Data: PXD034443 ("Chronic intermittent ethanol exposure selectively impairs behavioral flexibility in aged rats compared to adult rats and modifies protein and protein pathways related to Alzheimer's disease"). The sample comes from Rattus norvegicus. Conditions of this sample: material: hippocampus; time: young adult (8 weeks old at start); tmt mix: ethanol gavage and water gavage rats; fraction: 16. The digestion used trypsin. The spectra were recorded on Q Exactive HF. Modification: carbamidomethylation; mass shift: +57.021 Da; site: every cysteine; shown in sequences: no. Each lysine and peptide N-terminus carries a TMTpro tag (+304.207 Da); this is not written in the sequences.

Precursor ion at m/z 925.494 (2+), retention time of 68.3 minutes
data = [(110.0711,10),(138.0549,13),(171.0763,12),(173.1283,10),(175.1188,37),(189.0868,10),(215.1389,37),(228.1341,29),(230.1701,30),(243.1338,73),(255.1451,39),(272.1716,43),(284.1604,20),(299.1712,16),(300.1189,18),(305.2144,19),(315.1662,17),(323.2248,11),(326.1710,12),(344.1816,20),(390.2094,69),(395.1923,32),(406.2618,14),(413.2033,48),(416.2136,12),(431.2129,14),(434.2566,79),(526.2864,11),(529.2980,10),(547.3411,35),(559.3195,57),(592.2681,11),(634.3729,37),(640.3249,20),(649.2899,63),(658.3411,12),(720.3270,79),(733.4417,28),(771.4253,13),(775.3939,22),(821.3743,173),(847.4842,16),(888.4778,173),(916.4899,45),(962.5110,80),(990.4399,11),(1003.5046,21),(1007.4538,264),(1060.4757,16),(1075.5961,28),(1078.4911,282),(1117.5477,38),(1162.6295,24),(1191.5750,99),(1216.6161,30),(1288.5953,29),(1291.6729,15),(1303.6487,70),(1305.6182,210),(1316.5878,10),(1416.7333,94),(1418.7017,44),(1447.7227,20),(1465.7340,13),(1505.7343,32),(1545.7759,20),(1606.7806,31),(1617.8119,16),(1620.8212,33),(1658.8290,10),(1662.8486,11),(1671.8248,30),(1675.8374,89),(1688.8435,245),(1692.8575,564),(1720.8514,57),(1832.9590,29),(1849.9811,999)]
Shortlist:
#1 ELSVNDLSESSIPR | near certain
Monoisotopic mass: 1848.9754 Da
Cleavages seen: 12 of 13
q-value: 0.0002
Measured neutral mass: 1848.973 Da
Order taken from the database: none
Peaks accounted for: y1 = 175.1188 | y2-NH3 = 255.1451 | y2 = 272.1716 | intact tag = 305.2144 | a1 = 406.2618 | b1 = 434.2566 | b2 = 547.3411 | y5 = 559.3195 | b3 = 634.3729 | b4 = 733.4417 | y7 = 775.3939 | b5 = 847.4842 | y8 = 888.4778 | p-H2O²⁺ = 916.4899 | b6 = 962.5110 | y9 = 1003.5046 | b7 = 1075.5961 | y10 = 1117.5477 | b8 = 1162.6295 | y11 = 1216.6161 | b9 = 1291.6729 | y12 = 1303.6487 | y13 = 1416.7333 | b11-H2O = 1447.7227 | b11 = 1465.7340 | p = 1849.9811